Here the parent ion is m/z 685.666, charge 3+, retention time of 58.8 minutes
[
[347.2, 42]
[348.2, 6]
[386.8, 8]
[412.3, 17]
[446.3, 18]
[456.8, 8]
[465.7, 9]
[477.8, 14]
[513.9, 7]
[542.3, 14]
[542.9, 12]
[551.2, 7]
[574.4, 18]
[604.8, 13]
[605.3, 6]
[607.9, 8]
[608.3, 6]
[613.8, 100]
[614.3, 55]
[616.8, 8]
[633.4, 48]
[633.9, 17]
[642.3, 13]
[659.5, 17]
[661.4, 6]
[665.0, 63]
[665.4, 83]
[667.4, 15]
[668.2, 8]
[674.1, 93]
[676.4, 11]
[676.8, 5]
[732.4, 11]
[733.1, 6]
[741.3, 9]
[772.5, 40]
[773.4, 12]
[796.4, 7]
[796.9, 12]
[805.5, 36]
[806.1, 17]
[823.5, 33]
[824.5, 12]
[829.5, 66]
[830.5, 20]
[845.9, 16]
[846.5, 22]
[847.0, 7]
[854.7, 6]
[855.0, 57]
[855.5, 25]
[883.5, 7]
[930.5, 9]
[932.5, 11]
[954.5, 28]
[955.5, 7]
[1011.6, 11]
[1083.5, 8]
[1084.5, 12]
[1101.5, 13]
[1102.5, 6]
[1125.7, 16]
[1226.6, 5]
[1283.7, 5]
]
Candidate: [TMTpro]-GEQGFMGNTGPTGAVGDR, confident
PTMs: a TMTpro tag on the N-terminus
Monoisotopic mass: 2053.9812 Da
Share of listed intensity explained: 62%
Precursor neutral mass: 2053.976 Da
Peak annotations:
[
[347.2, 42] y3
[348.2, 6] n/a
[386.8, 8] y8 2+
[412.3, 17] n/a
[446.3, 18] y4
[456.8, 8] y10-H2O 2+
[465.7, 9] y10 2+
[477.8, 14] b6 2+
[513.9, 7] y11-H2O 2+
[542.3, 14] y12-H2O 2+
[542.9, 12] n/a
[551.2, 7] y12 2+
[574.4, 18] y6
[604.8, 13] b9-H2O 2+
[605.3, 6] n/a
[607.9, 8] y13-H2O 2+
[608.3, 6] n/a
[613.8, 100] b9 2+
[614.3, 55] n/a
[616.8, 8] y13 2+
[633.4, 48] b10-H2O 2+
[633.9, 17] n/a
[642.3, 13] b10 2+
[659.5, 17] b4-NH3
[661.4, 6] n/a
[665.0, 63] n/a
[665.4, 83] n/a
[667.4, 15] n/a
[668.2, 8] n/a
[674.1, 93] n/a
[676.4, 11] b4
[676.8, 5] n/a
[732.4, 11] b12-H2O 2+
[733.1, 6] n/a
[741.3, 9] b12 2+
[772.5, 40] y8
[773.4, 12] y8 13C
[796.4, 7] b14-H2O 2+
[796.9, 12] n/a
[805.5, 36] b14 2+ or b5-H2O
[806.1, 17] n/a
[823.5, 33] b5
[824.5, 12] b5 13C
[829.5, 66] y9
[830.5, 20] y9 13C
[845.9, 16] b15-H2O 2+
[846.5, 22] n/a
[847.0, 7] n/a
[854.7, 6] n/a
[855.0, 57] b15 2+
[855.5, 25] n/a
[883.5, 7] b16 2+
[930.5, 9] y10
[932.5, 11] n/a
[954.5, 28] b6
[955.5, 7] b6 13C
[1011.6, 11] b7
[1083.5, 8] y12-H2O
[1084.5, 12] y12-NH3
[1101.5, 13] y12
[1102.5, 6] y12 13C
[1125.7, 16] b8
[1226.6, 5] b9
[1283.7, 5] b10
]

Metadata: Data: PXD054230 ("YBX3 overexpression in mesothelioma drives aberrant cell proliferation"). Organism(s): Homo sapiens. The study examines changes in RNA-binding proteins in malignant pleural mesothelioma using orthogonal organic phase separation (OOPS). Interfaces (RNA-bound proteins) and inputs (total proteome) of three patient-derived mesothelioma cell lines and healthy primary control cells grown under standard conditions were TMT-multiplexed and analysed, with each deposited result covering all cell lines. Experimental condition: material: cultured cells; extract: OOPS interface (RNA-bound proteins); mixed conditions: mesothelioma patient-derived cell lines 7T, 8T, 13T and healthy primary control cells. Enzyme: trypsin. Setup: Orbitrap Fusion Lumos, CID. MS2 resolution: low (0.5 m/z tolerance).